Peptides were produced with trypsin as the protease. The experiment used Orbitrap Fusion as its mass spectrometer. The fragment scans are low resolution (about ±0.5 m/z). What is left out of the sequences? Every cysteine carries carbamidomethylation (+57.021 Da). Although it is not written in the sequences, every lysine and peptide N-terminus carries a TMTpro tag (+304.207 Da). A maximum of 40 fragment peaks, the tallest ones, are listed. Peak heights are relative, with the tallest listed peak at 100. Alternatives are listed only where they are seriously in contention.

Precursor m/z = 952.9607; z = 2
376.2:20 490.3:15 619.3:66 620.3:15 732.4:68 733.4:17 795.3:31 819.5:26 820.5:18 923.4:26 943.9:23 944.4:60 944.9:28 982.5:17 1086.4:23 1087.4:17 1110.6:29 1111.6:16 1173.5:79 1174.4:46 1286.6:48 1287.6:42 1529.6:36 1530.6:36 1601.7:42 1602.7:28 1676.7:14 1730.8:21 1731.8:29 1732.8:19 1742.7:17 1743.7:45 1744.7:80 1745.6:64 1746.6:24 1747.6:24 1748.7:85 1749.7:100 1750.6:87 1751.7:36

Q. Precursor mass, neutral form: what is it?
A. First m/z − 1.00728, then × 2: 1903.907 Da.

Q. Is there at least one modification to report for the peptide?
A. The answer is no.

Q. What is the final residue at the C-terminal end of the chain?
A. That is arginine (R).

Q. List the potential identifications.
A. ANEISYQSSSTEER [99%]

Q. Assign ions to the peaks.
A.
y10: 1173.5
b4: 732.4
b3: 619.3
y11: 1286.6
y10 13C: 1174.4
y11 13C: 1287.6
b12: 1601.7
y13: 1529.6
y13 13C: 1530.6
y7: 795.3
b7: 1110.6
parent-NH3²⁺: 944.9
b12 13C: 1602.7
b5: 819.5
y8: 923.4
y9: 1086.4
parent-H2O²⁺: 943.9
b13: 1730.8
b1: 376.2
b5 13C: 820.5
b6: 982.5
y9 13C: 1087.4
b4 13C: 733.4
b7 13C: 1111.6
b2: 490.3
b3 13C: 620.3

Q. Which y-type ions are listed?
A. y7, y8, y9, y10, y11 and y13.

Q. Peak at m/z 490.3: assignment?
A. The annotation at m/z 490.3 is b2, which stands for the first 2 residues (AN), charge 1+.

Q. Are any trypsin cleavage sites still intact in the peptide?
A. No missed sites.